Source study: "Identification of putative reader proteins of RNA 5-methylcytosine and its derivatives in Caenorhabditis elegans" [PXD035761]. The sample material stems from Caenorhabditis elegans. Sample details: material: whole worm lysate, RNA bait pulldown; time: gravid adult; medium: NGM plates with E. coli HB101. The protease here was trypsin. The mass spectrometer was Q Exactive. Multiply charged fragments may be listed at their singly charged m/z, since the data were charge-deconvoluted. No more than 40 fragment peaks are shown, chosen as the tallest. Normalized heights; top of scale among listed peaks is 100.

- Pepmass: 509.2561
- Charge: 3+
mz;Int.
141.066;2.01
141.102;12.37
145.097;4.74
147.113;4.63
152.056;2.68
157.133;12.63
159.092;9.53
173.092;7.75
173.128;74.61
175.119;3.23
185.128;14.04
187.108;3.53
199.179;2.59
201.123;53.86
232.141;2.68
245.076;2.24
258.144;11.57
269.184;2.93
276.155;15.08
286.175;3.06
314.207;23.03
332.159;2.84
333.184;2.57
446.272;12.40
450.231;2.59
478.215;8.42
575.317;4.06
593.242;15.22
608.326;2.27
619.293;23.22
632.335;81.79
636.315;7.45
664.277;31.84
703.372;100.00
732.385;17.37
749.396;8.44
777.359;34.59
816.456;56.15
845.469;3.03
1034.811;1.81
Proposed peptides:
  (cam)-KYTWILADSDEK 55%
  K(cam)YTWILADSDEK 20%
Annotated peaks for the leading candidate: {"147.113": "y1", "159.092": "W immonium", "258.144": "y2-H2O", "276.155": "y2", "332.159": "b2-NH3", "450.231": "b3", "478.215": "y4", "593.242": "y5", "619.293": "b4-NH3", "636.315": "b4", "664.277": "y6", "749.396": "b5", "777.359": "y7"}